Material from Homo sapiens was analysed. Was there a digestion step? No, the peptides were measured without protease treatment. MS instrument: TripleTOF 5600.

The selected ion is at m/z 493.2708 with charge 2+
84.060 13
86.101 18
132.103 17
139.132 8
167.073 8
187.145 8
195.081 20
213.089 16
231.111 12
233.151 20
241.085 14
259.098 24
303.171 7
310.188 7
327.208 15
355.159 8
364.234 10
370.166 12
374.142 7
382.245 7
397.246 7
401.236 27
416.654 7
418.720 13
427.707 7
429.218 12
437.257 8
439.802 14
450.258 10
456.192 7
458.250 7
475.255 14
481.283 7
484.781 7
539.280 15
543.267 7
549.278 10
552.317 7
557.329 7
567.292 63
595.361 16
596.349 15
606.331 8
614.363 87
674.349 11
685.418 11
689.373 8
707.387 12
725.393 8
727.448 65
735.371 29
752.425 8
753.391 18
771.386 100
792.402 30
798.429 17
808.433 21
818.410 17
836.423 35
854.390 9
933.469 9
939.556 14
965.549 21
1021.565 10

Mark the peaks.
132.103	y1
233.151	y2
401.236	y4
614.363	y6
727.448	y7
753.391	b7
596.349	y6-H2O
241.085	b2-H2O
567.292	b5-H2O
735.371	b7-H2O
836.423	b8-H2O
418.720	b8-H2O^2
725.393	a7

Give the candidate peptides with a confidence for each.
EELGRPATL, 99%

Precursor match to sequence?
From the calculated m/z, 493.2693, an error of +3.1 ppm follows.

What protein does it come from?
Small subunit processome component 20 homolog (UTP20, O75691), residues 2611 to 2619.